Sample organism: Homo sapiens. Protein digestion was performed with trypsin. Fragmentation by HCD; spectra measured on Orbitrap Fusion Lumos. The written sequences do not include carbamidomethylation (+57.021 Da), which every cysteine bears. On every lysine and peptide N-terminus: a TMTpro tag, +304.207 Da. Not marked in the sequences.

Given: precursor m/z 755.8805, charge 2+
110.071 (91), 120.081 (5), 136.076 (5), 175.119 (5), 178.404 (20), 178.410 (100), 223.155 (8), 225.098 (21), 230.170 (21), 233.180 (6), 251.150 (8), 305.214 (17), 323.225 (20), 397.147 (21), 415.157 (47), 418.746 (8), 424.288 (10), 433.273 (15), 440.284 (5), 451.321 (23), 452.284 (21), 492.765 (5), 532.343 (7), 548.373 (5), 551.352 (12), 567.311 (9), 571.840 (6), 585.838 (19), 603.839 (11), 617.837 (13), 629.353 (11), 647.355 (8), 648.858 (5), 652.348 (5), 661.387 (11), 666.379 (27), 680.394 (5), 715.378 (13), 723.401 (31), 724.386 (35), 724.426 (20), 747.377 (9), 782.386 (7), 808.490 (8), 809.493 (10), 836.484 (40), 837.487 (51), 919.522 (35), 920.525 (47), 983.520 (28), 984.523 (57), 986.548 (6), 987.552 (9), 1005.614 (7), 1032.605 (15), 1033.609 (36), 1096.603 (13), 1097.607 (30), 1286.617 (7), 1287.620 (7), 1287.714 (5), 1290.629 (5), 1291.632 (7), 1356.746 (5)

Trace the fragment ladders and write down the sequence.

The neutral mass is 1509.746 Da for the 2+ precursor at m/z 755.8805.

Reading the b ions from the N-terminus, with a proton (1.007) as the start:
b1 452.284: +451.277 = F with the terminal +304.21
b2 551.352: +99.068 = V
b3 666.379: +115.027 = D
b4 723.401: +57.022 = G
b5 836.484: +113.083 = L/I
b6 983.520: +147.036 = M(+15.99)
b7 1096.603: +113.083 = L/I
Mass difference, last b ion to MH+ minus H2O: 396.14 = residues not identified by this step

The steps fix FVDGLM(ox)L[gap 396.14], where a mass stands for residues that they leave open. L stands for leucine or isoleucine, which have the same mass.

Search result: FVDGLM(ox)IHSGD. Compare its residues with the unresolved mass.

- HSGD: calculated 396.139, observed 396.14
Whole peptide: calculated 1509.746 Da, measured 1509.746.

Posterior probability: 99%
Assignments:
  415.157 y4
  452.284 b1 +F
  551.352 b2 +V
  666.379 b3 +D
  723.401 b4 +G
  836.484 b5 +L
  983.520 b6 +M(ox)
  1096.603 b7 +I
  397.147 y4-H2O
  919.522 b6-CH4SO
  1032.605 b7-CH4SO
  424.288 a1
  808.490 a5
  110.071 Imm-H
  120.081 Imm-F
  305.214 tag ion